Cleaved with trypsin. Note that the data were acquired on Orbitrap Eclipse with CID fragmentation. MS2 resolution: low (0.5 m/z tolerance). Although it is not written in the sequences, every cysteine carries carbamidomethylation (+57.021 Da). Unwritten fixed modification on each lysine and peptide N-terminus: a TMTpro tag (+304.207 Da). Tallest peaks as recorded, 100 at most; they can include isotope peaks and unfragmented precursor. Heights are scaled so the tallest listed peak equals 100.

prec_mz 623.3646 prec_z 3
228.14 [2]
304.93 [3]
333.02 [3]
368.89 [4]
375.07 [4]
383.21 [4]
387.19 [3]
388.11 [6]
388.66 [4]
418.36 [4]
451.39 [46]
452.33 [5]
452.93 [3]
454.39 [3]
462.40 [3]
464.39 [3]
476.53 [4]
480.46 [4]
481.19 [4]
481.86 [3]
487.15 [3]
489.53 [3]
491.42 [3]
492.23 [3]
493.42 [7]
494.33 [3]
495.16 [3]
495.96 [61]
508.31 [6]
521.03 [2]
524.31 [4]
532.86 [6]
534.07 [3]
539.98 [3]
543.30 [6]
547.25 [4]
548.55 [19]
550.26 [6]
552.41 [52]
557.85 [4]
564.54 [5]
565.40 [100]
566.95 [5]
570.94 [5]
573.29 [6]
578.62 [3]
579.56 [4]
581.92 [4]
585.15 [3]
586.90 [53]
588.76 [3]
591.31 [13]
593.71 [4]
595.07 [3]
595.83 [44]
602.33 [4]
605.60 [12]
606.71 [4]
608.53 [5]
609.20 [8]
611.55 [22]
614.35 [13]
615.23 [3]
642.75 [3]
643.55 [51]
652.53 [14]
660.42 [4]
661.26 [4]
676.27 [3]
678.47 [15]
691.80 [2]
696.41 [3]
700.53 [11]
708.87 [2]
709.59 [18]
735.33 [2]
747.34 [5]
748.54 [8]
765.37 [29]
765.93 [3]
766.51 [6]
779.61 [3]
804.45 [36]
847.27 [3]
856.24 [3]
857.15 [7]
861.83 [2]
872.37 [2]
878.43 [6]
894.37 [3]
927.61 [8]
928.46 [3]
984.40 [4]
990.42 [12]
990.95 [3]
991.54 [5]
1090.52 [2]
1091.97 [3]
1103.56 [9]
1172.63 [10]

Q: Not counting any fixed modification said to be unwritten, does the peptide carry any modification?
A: The answer is no.

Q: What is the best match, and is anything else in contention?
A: {"LEEQWLSLNK": "99%"}

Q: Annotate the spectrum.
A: b1 at 418.36; y1 at 451.39; y1 M+1 at 452.33; b5²⁺ at 495.96; b6²⁺ at 552.41; y2 at 565.40; b7-H2O²⁺ at 586.90; b7²⁺ at 595.83; b8-H2O²⁺ at 643.55; b8²⁺ or y8-H2O²⁺ at 652.53; b3 at 676.27; y3 at 678.47; b9-H2O²⁺ at 700.53; b9²⁺ at 709.59; y4-NH3 at 748.54; y4 at 765.37; b4 at 804.45; b5 at 990.42; b6 at 1103.56; b7-H2O at 1172.63

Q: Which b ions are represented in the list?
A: b1, b3, b4, b5, b6, b7 and b9.

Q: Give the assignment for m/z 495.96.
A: The peak at m/z 495.96 is assigned to b5²⁺, which represents the first 5 residues (LEEQW), charge 2+.

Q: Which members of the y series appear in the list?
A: y1, y2, y3 and y4.